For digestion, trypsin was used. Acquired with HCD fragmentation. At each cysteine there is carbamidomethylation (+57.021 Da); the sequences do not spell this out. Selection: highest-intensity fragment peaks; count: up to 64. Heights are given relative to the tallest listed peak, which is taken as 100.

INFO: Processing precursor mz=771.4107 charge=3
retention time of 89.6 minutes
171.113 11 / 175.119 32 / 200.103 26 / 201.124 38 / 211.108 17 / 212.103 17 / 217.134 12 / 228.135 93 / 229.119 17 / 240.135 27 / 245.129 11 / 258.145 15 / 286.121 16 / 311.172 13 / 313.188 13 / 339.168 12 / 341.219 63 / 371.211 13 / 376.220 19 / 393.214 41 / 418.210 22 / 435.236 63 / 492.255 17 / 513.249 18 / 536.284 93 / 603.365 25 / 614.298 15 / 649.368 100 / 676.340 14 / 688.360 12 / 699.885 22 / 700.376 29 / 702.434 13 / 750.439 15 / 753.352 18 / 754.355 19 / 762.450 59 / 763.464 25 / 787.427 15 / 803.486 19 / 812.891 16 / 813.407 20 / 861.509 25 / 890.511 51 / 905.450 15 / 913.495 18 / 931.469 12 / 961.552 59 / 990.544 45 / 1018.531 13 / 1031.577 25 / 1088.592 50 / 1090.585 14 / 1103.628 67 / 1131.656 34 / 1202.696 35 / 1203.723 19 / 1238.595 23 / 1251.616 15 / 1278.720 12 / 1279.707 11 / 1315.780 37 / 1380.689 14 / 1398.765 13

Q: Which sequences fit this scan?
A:
  ISGYPGMLNTFGIAQLLTPYR (0.99)

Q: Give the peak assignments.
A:
ion	m/z
y1	175.119
b2	201.124
b3-18	240.135
b3	258.145
int(PGM)	286.121
int(IAQ)	313.188
y3-17	418.210
y3	435.236
int(PGMLN)	513.249
y4	536.284
int(PGMLNT)	614.298
y5	649.368
y6	762.450
y7	890.511
y8	961.552
y10	1131.656
b12	1238.595
y11	1278.720
Further peaks fit a co-eluting peptide: VQLVIETTLAVAGTK (2+, m/z 771.96): b2 228.135, b3 341.219, y4 376.220, y9 861.509, y10 990.544, y11 1103.628, y12 1202.696, y13 1315.780